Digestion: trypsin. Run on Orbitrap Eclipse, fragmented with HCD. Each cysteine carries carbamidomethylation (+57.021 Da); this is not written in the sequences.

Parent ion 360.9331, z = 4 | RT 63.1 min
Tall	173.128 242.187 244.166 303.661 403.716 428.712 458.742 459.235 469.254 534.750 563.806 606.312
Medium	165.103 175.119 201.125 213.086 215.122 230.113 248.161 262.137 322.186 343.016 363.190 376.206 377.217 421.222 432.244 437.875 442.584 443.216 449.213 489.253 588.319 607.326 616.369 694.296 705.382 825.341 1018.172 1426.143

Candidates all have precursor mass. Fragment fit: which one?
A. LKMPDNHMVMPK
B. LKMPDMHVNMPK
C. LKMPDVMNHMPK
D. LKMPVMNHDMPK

Answer: B, LKMPDMHVNMPK.

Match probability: 99%
Ion assignments:
m/z 244.17: y2 +PK
m/z 489.25: y4 +NM
m/z 588.32: y5 +V
m/z 363.19: y6^2+ +H
m/z 428.71: y7^2+ +M
m/z 534.75: y9^2+ +PD
m/z 443.22: y11^3+ +KM
m/z 242.19: b2 +LK
m/z 694.30: int(PDMHVN)